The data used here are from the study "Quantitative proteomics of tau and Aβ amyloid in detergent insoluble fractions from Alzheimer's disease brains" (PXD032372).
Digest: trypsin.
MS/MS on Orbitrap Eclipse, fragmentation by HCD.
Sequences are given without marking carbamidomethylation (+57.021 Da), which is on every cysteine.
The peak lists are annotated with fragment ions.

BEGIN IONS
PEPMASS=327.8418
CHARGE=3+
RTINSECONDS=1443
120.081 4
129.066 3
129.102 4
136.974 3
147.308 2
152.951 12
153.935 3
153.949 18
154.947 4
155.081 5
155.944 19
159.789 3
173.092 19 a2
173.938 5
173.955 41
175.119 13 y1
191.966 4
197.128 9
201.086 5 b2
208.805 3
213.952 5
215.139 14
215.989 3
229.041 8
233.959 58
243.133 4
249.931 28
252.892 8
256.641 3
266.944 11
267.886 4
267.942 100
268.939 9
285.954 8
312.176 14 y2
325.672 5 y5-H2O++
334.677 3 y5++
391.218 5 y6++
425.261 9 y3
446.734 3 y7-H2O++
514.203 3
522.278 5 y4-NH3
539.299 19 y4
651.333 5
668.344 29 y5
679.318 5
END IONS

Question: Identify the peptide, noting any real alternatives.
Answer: AEIENLHR [0.99]

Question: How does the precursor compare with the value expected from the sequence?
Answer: Theory gives m/z 327.8419; the error is then -0.4 ppm.

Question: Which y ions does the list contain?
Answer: y1, y2, y3, y4, y5 and y6.

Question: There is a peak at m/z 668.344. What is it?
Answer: The annotation at m/z 668.344 is y5, which stands for the last 5 residues (ENLHR), charge 1+.